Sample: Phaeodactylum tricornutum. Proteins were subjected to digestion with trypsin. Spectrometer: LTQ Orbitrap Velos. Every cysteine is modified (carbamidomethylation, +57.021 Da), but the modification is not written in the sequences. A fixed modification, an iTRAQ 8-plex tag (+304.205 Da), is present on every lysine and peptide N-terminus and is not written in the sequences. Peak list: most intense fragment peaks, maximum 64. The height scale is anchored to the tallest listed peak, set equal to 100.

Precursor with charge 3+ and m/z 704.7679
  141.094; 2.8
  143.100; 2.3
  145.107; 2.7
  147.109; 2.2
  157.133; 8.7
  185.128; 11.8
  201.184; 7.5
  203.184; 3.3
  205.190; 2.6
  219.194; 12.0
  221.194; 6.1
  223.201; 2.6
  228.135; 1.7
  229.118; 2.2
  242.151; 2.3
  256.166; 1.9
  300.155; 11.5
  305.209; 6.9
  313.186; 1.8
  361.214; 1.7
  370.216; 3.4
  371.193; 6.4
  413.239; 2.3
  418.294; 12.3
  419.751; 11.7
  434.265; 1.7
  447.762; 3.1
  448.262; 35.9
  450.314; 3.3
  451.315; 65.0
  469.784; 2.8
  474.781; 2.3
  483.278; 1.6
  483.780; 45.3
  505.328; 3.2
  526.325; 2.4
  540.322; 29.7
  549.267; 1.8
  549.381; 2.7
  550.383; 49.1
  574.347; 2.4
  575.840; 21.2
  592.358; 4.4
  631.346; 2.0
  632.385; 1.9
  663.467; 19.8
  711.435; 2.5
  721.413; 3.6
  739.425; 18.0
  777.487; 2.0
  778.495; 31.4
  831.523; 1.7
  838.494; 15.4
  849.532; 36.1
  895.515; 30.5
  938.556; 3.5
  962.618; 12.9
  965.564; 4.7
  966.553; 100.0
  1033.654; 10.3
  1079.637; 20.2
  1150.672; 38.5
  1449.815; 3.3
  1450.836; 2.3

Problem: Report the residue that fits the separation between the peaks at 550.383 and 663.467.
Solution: A difference of 113.084 is observed; it matches leucine or isoleucine (L/I), residue mass 113.084.

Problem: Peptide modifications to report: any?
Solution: None.

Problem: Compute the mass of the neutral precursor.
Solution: By the relation M = (m/z − 1.00728) × 3, M is 2111.282 Da.

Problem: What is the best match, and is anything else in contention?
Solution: LSSFVGAIAIADLVK
ID confidence: 99%
Close rivals: none

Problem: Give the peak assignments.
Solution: b7 = 966.55 | y1 = 451.32 | y2 = 550.38 | b9 = 1150.67 | y5 = 849.53 | y4 = 778.50 | b6 = 895.52 | b8 = 1079.64 | y3 = 663.47 | b4 = 739.43 | b5 = 838.49 | y6 = 962.62 | b1 = 418.29 | internal AI = 185.13 | internal IAD = 300.16 | y7 = 1033.65 | internal AI-CO = 157.13 | tag ion = 305.21 | internal AIAD = 371.19 | b3 = 592.36 | b4-H2O = 721.41 | a7 = 938.56 | b12 = 1449.82 | b2 = 505.33 | a4 = 711.44 | b3-H2O = 574.35 | internal IADL = 413.24 | internal GAI = 242.15 | internal DL = 229.12 | internal AIA = 256.17 | internal GAIA = 313.19 | y5-H2O = 831.52 | internal VGA = 228.14

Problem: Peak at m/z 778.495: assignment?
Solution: m/z: 778.495 | Ion: y4 | Description: the last 4 residues (DLVK), charge 1+

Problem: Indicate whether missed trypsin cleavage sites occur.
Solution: None were missed.